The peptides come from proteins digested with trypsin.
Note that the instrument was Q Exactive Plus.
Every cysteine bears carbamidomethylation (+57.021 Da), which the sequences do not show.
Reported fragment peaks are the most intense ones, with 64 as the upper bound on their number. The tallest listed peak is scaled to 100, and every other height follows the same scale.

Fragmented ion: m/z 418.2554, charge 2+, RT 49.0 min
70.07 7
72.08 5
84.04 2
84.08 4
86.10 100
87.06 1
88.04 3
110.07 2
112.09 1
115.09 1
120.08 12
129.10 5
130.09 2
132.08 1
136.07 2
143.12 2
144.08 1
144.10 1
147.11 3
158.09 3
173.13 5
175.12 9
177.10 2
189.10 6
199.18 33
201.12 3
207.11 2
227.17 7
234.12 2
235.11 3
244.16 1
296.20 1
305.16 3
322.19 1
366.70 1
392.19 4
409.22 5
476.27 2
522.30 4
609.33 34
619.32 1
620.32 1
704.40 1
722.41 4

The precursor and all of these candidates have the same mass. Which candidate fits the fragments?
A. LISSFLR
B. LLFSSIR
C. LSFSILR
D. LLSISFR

The peptide is LLSISFR (D). Count the b and y ions that match: 5 for A, 4 for B, 3 for C and 7 for D.

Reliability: 99%
Assigned peaks:
- immonium L/I, 86.10
- y5, 609.33
- a2, 199.18
- immonium F, 120.08
- y1, 175.12
- b2, 227.17
- y3, 409.22
- int. LS-CO, 173.13
- y6, 722.41
- y4, 522.30
- y3-NH3, 392.19
- int. LS, 201.12
- int. SF, 235.11
- y1-NH3, 158.09
- y2-NH3, 305.16
- int. SF-CO, 207.11
- y2, 322.19
- immonium R-NH3, 112.09
- b3-H2O, 296.20
- y6-H2O, 704.40